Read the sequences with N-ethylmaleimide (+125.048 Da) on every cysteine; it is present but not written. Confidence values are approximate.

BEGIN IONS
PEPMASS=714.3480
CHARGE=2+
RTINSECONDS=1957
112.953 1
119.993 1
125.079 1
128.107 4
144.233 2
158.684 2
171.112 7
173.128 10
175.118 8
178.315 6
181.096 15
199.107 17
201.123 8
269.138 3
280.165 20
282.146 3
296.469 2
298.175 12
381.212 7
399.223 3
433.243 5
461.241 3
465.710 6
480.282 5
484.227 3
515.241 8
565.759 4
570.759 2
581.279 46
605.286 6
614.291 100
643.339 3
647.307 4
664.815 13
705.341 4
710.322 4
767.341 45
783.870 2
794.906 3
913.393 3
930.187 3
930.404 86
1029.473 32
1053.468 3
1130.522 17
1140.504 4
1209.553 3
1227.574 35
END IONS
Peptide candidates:
1. VTPTVYGEPGHDR (0.99)
Modifications: none
Molecular formula: C62H94N18O21
Monoisotopic mass: 1426.6841 Da
Precursor mass error: -1.9 ppm
Explained intensity: 91%
Peptide ends: one end was not made by the enzyme
Residues whose order the peaks leave open: G10-D12
Marked peaks:
| m/z | ion |
|---|---|
| 175.118 | y1 |
| 484.227 | y4 |
| 581.279 | y5 |
| 710.322 | y6 |
| 767.341 | y7 |
| 930.404 | y8 |
| 465.710 | y8++ |
| 1029.473 | y9 |
| 515.241 | y9++ |
| 1130.522 | y10 |
| 565.759 | y10++ |
| 1227.574 | y11 |
| 614.291 | y11++ |
| 664.815 | y12++ |
| 201.123 | b2 |
| 298.175 | b3 |
| 399.223 | b4 |
| 1209.553 | y11-H2O |
| 605.286 | y11-H2O++ |
| 280.165 | b3-H2O |
| 381.212 | b4-H2O |
| 480.282 | b5-H2O |
| 643.339 | b6-H2O |
| 173.128 | a2 |
| 705.341 | prec-H2O++ |
| 171.112 | int. TP-CO |
| 181.096 | int. TP-H2O |
| 199.107 | int. TP |
| 461.241 | int. PTVY |
| 647.307 | int. PTVYGE |

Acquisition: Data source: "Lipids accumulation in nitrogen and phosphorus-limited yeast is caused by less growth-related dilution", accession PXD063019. Species listed for the study: Yarrowia lipolytica and Rhodotorula toruloides. Experimental condition: strain: IFO0880; material: cells; method: label-free data-dependent acquisition, Orbitrap Fusion Lumos. Peptides were generated by digestion with trypsin. The method of fragmentation was HCD.